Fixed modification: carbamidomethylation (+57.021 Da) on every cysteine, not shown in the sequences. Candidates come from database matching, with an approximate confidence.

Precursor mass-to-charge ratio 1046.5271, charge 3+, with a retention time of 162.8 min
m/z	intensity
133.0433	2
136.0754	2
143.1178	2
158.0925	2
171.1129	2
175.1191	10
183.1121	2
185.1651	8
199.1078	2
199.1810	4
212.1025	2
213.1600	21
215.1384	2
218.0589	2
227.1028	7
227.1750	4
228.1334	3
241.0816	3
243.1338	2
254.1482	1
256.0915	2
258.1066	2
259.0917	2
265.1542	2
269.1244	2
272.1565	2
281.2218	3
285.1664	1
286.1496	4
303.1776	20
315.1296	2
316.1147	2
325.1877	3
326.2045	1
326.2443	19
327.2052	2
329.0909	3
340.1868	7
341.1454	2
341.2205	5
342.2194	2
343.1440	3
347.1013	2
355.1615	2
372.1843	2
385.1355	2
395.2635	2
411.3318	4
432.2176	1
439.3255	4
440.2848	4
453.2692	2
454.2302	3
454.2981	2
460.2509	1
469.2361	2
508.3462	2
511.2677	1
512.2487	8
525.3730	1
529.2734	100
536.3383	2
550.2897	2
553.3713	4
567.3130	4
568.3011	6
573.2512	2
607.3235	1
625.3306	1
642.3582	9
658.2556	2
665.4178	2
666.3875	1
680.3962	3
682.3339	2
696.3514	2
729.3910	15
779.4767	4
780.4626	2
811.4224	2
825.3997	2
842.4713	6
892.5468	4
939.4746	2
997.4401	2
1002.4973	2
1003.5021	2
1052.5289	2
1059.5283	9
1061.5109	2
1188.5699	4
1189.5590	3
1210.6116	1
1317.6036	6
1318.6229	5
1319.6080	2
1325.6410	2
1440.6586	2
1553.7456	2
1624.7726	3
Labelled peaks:
m/z 175.1191: y_1 +R
m/z 303.1776: y_2 +Q
m/z 432.2176: y_3 +E
m/z 529.2734: y_4 +P
m/z 642.3582: y_5 +I
m/z 729.3910: y_6 +S
m/z 842.4713: y_7 +L
m/z 1002.4973: y_8 +C
m/z 1059.5283: y_9 +G
m/z 1188.5699: y_10 +E
m/z 1317.6036: y_11 +E
m/z 213.1600: b_2 +LV
m/z 326.2443: b_3 +L
m/z 439.3255: b_4 +I
m/z 553.3713: b_5 +N
m/z 779.4767: b_7 +PE
m/z 892.5468: b_8 +L
m/z 158.0925: y_1-NH3
m/z 285.1664: y_2-H2O
m/z 286.1496: y_2-NH3
m/z 511.2677: y_4-H2O
m/z 512.2487: y_4-NH3
m/z 625.3306: y_5-NH3
m/z 536.3383: b_5-NH3
m/z 185.1651: a_2
m/z 411.3318: a_4
m/z 525.3730: a_5
m/z 143.1178: int. GI-CO
m/z 171.1129: int. GI
m/z 199.1078: int. PE-CO
m/z 199.1810: int. LI-CO
m/z 212.1025: int. NP
m/z 215.1384: int. EL-CO
m/z 218.0589: int. GC
m/z 227.1028: int. PE
m/z 227.1750: int. LI
m/z 228.1334: int. IN
m/z 241.0816: int. EE-H2O
m/z 243.1338: int. EL
m/z 258.1066: int. QE
m/z 259.0917: int. EE
m/z 315.1296: int. QEG
m/z 316.1147: int. EEG
m/z 325.1877: int. INP
m/z 329.0909: int. EGC-H2O
m/z 340.1868: int. PEL
m/z 341.1454: int. NPE
m/z 341.2205: int. LIN
m/z 347.1013: int. EGC
m/z 355.1615: int. PEQ
m/z 440.2848: int. VLIN
m/z 453.2692: int. PELL
m/z 454.2302: int. INPE
m/z 568.3011: int. PELLD
m/z 133.0433: C(cam) immonium
m/z 1003.5021: y_8 isotope
Peptide call: LVLINPELLDQEGDTGIEEGCLSIPEQR (0.99)
Molecular formula: C134H221N35O49S | Calculated monoisotopic mass: 3136.5598 Da | Mass error: -0.1 ppm | Cleavages seen: 17 of 27 | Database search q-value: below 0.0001 | Source protein: Peptide deformylase (fms, B4F1L7) | Residues: 71-98 | Precursor neutral mass: 3136.559 Da | Order not shown by the fragments: L1-V2, P6-E7, L9-I17

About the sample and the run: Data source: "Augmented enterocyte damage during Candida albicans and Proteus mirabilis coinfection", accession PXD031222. Organisms in this study: Candida albicans and Proteus mirabilis HI4320. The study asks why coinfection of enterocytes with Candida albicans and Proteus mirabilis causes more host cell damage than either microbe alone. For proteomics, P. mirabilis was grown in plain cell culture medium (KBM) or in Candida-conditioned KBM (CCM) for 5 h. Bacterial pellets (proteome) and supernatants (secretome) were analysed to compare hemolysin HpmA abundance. Experimental condition: strain: HI4320; medium: KBM cell culture medium; treatment: none (unconditioned medium); time: 5 h. Proteolysis was carried out with trypsin. Measured on Q Exactive HF.